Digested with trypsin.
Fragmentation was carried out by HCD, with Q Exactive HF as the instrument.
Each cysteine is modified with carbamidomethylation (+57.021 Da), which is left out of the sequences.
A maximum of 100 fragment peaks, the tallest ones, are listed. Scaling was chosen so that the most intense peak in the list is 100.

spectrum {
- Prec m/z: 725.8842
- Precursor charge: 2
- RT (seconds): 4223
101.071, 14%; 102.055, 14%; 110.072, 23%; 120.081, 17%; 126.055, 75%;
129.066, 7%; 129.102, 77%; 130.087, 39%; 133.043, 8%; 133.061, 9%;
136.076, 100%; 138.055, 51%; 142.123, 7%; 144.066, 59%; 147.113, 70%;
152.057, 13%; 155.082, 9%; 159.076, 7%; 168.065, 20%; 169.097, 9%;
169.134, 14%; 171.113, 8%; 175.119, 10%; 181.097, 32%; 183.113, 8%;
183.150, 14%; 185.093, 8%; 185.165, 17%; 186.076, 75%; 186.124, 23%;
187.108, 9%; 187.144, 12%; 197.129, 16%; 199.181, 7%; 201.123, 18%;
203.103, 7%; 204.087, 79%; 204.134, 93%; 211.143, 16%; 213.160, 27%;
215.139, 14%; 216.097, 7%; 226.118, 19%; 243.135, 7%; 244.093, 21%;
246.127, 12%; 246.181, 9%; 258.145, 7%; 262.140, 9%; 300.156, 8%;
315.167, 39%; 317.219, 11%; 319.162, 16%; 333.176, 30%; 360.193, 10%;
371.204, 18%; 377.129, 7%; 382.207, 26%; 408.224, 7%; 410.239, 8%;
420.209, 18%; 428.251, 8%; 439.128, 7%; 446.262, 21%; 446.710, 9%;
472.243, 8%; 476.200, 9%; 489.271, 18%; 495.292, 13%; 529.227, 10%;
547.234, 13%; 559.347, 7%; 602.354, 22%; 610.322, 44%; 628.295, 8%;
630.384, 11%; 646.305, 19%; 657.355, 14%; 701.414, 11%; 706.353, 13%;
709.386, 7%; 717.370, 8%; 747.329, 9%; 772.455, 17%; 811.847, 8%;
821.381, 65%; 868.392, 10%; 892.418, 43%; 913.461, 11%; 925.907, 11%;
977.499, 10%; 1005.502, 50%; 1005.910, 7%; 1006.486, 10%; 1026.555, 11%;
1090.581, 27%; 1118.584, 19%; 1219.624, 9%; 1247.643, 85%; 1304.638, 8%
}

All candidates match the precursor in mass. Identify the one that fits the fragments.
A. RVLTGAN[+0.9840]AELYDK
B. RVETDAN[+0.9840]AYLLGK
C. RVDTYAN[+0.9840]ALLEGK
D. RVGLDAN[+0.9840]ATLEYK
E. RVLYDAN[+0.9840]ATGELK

Best fit: C

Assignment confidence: 99%
Peak labels: 147.113 is y1 | 204.134 is y2 | 333.176 is y3 | 446.262 is y4 | 559.347 is y5 | 630.384 is y6 | 371.204 is b3 | 706.353 is b6 | 821.381 is b7 | 892.418 is b8 | 446.710 is b8^2+ | 1005.502 is b9 | 1118.584 is b10 | 1304.638 is b12 | 129.102 is y1-H2O | 130.087 is y1-NH3 | 186.124 is y2-H2O | 187.108 is y2-NH3 | 315.167 is y3-H2O | 428.251 is y4-H2O | 977.499 is a9 | 717.370 is precursor-NH3^2+ | 300.156 is N[+0.9840]AL internal | 102.055 is imm E | 136.076 is imm Y